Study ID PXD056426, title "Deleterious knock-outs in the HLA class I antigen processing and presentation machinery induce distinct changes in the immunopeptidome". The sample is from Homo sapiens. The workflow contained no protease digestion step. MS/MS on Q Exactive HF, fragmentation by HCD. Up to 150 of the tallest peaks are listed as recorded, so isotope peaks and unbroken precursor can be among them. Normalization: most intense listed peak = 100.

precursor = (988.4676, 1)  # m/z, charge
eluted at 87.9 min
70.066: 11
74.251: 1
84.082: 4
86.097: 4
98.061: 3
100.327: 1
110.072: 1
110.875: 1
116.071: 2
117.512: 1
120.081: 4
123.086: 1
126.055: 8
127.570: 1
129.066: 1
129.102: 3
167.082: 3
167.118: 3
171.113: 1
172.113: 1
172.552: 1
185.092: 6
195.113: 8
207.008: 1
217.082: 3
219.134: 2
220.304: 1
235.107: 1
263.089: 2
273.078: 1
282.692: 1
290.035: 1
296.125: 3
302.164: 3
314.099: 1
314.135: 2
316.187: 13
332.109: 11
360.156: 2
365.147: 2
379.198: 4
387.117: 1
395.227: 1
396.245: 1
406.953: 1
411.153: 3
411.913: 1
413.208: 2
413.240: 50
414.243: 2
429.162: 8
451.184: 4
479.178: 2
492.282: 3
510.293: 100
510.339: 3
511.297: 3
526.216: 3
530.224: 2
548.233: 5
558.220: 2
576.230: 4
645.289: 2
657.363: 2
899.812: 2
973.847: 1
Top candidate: SEDFPPPSL (confidence 99%)
Molecular formula: C45H65N9O16
Matched intensity: 75%
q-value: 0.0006
Source protein: TSC22 domain family protein 1 (TSC22D1, Q15714)
Organism: Homo sapiens
Residues the ladder does not order: S1-E2, S8-L9
Annotation: 510.293 = y5, 413.240 = y4, 316.187 = y3, 70.066 = imm. P, 332.109 = b3, 195.113 = int PP, 185.092 = int PS, 548.233 = a5, 120.081 = imm. F, 451.184 = a4, 379.198 = int PPPS, 86.097 = imm. L/I, 576.230 = b5, 167.082 = int PS-H2O, 217.082 = b2, 511.297 = y5 M+1, 167.118 = int PP-CO, 492.282 = y5-H2O, 558.220 = b5-H2O, 219.134 = y2, 479.178 = b4, 657.363 = y6, 414.243 = y4 M+1, 360.156 = int DFP, 395.227 = y4-H2O